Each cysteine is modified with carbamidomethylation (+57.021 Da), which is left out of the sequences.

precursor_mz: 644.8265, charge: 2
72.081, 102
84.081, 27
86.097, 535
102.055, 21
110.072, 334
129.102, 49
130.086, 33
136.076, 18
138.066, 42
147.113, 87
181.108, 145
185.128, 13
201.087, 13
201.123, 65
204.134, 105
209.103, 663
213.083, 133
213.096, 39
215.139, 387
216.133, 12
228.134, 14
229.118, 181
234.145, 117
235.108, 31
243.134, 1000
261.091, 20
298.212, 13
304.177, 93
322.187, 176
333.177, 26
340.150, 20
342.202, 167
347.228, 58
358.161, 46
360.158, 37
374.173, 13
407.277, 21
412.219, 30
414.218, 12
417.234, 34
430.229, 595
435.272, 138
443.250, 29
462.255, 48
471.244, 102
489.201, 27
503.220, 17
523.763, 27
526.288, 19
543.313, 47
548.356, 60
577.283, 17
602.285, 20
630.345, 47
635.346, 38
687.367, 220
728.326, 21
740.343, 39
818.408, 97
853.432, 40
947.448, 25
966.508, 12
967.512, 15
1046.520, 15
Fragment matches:
72.081: V immonium
84.081: K-17 immonium
86.097: L/I immonium
102.055: E immonium
129.102: y1-18
130.086: y1-17
147.113: y1
201.123: int SI
204.134: y2
215.139: a2
229.118: int EV
243.134: b2
261.091: int EM
333.177: y3
340.150: int EVE-18
342.202: b3
358.161: int EVE
360.158: int VEM
412.219: y4-18
430.229: y4
443.250: a4
471.244: b4
489.201: int EVEM
523.763: y10^2+
526.288: y5-17
543.313: y5
602.285: b5
630.345: y6
687.367: y7
728.326: b7-18
818.408: y8
947.448: y9
1046.520: y10
Putative peptide: IEVEMGSIPEGK
Confidence: secure
Calculated monoisotopic mass: 1287.6381 Da | Explained intensity: 64% | Bonds covered: 10 of 11 | Source protein: Cytochrome b-c1 complex subunit Rieske, mitochondrial (CNAG_02315, J9VM14) | Protein positions: 156-167 | Precursor neutral mass: 1287.638 Da
Looks chimeric with: HALIIYDDLSK (2+, m/z 644.35): b2 209.103, y2 234.145, b3 322.187, y3 347.228, b4 435.272, y4 462.255, b5 548.356, y5 577.283, y6 740.343, y7 853.432, y8 966.508

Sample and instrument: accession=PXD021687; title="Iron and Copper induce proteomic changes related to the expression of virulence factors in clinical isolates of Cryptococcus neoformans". Material from Cryptococcus neoformans VNI was analysed. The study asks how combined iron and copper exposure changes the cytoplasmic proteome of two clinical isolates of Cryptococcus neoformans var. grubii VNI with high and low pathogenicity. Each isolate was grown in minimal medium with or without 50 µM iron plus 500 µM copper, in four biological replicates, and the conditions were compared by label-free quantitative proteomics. Experimental condition: strain: clinical isolate 2807 (VNI); material: cytoplasmic protein extract of yeast cells; medium: minimal medium. Cleaved with trypsin. The mass spectrometer used for acquisition was Q Exactive HF.